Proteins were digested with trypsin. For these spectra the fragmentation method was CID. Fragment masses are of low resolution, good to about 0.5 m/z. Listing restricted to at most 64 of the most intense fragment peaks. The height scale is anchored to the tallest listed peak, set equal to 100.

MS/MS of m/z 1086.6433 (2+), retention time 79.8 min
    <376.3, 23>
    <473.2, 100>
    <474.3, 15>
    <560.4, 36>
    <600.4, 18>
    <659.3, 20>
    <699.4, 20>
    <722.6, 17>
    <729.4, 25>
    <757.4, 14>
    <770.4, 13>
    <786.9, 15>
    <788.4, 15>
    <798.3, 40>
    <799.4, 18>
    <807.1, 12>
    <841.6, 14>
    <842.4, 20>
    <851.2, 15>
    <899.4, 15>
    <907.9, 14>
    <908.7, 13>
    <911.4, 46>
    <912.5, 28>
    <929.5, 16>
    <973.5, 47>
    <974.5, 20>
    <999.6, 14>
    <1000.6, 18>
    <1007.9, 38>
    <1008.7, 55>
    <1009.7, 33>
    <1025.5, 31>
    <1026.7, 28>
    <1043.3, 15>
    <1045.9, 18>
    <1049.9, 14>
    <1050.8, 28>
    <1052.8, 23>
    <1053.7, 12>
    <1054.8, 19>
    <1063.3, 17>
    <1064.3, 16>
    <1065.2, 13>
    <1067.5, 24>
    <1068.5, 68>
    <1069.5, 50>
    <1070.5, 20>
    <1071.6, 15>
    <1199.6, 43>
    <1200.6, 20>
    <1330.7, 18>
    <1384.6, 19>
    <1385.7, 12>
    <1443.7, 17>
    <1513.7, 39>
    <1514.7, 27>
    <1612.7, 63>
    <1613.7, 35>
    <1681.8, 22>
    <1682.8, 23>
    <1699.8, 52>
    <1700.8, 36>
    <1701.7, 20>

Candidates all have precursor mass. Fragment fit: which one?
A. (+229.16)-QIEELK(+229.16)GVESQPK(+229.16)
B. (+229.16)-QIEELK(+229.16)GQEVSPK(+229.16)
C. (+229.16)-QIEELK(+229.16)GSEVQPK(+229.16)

Final answer: B, (+229.16)-QIEELK(+229.16)GQEVSPK(+229.16). Matched b and y ions by option: 16 for A, 24 for B and 16 for C.

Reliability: 99%
Interpreted peaks: 376.3 y1; 473.2 y2; 474.3 y2 isotope; 560.4 y3; 600.4 b3; 659.3 y4; 722.6 y9²⁺; 729.4 b4; 757.4 b9²⁺; 770.4 y5-H2O; 786.9 y10²⁺; 788.4 y5; 807.1 b10²⁺; 842.4 b5; 907.9 y12²⁺; 973.5 y7; 974.5 y7 isotope; 1199.6 b6; 1200.6 b6 isotope; 1330.7 y8; 1384.6 b8; 1385.7 b8 isotope; 1443.7 y9; 1513.7 b9; 1514.7 b9 isotope; 1612.7 b10; 1613.7 b10 isotope; 1681.8 b11-H2O; 1682.8 b11-H2O isotope; 1699.8 b11; 1700.8 b11 isotope